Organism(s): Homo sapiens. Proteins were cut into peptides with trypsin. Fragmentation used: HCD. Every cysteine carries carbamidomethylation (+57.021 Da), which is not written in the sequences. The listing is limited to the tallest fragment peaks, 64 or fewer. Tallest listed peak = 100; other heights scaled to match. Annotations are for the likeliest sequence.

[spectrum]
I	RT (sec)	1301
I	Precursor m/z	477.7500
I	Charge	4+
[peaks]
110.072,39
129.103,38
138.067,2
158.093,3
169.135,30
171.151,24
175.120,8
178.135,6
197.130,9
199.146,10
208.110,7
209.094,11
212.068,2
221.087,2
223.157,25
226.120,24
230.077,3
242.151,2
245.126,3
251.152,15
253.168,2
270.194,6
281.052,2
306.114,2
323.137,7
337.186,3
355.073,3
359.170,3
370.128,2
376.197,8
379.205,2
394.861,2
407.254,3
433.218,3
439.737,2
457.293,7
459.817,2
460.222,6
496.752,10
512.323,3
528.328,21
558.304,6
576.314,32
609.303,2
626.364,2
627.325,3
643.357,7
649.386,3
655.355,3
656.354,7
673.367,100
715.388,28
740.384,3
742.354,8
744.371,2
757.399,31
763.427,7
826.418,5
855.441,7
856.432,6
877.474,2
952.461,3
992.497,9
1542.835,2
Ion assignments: y1 +R at 175.120; y3 +NS at 376.197; y5 +VT at 576.314; y6 +P at 673.367; y6²⁺ at 337.186; b2 +HI at 251.152; b3 +R at 407.254; b5 +LE at 649.386; b6 +N at 763.427; b7 +N at 877.474; b8 +D at 992.497; b8²⁺ at 496.752; y1-NH3 at 158.093; y2-NH3 at 245.126; y3-NH3 at 359.170; y4-NH3 at 460.222; y5-H2O at 558.304; y6-H2O at 655.355; b10-H2O²⁺ at 609.303; a2 at 223.157; internal-PV-CO at 169.135; internal-PV at 197.130; internal-ND at 230.077; internal-IR at 270.194; internal-IRLE at 512.323; immonium H at 110.072
Match: HIRLENNDN[Deamidated]KPVTNSR (0.98)
Mods: deamidation on N9 | Calculated mass: 1906.9609 Da | Share of listed intensity explained: 53% | Bonds covered: 10 of 15